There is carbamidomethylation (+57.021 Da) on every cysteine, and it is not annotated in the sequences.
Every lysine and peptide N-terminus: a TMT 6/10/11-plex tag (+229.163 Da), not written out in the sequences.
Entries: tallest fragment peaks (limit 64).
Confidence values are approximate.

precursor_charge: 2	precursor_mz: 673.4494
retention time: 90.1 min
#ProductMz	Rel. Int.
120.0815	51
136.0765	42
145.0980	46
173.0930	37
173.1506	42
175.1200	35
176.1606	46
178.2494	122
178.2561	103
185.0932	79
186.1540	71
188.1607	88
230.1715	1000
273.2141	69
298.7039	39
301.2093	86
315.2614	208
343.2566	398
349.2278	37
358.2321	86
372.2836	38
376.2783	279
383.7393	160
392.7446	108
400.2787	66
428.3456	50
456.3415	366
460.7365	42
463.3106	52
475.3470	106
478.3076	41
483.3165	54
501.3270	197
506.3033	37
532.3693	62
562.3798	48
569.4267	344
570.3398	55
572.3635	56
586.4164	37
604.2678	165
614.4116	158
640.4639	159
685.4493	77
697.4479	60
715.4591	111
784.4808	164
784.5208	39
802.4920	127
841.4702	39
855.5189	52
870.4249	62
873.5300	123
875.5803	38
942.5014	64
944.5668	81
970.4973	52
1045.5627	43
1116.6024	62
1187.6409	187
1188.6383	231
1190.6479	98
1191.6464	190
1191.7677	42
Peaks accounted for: {"y1 +K": 376.2783, "y2 +S": 463.3106, "y3 +V": 562.3798, "y6 +TLV": 875.5803, "b1 +L": 343.2566, "b2 +G": 400.2787, "b4 +AT": 572.3635, "b5 +L": 685.4493, "b6 +V": 784.5208, "a1": 315.2614, "a2": 372.2836, "whole tag": 230.1715}
Proposed peptides: {"LGATLVVSK": "99%"}
Formula: C56[13C]8H114N12[15N]2O16; Monoisotopic mass: 1344.8746 Da; Explained intensity: 31%; Cleavages seen: 8 of 8; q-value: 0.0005

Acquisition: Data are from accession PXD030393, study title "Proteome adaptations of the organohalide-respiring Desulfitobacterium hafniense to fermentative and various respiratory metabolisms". Species of origin: Desulfitobacterium hafniense DCB-2. Sample conditions: strain: DCB-2; material: cells; extract: OFF-Gel peptide fraction; fraction: 12. Protease for the digest: trypsin. Instrument: Orbitrap Fusion Lumos; fragmentation: HCD.